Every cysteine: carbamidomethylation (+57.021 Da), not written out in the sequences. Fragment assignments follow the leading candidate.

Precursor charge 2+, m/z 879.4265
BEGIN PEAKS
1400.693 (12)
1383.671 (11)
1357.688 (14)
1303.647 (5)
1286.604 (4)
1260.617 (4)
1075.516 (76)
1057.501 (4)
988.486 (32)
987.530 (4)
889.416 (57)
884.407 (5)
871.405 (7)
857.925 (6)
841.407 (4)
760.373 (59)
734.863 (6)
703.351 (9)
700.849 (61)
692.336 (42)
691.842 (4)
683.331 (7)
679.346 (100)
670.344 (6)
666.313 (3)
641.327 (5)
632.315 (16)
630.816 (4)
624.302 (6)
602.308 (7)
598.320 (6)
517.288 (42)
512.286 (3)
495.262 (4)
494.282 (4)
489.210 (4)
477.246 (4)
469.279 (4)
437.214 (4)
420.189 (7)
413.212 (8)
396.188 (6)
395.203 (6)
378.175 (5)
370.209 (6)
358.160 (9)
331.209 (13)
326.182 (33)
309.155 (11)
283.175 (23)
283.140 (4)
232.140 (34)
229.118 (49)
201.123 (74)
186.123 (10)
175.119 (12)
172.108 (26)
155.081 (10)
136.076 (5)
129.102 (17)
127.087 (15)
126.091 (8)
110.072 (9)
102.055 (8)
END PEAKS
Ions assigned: no assignments
Assignment: unidentified

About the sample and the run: Biological source: Streptomyces coelicolor. The digestion used trypsin. Fragmentation by HCD; spectra measured on Q Exactive HF-X.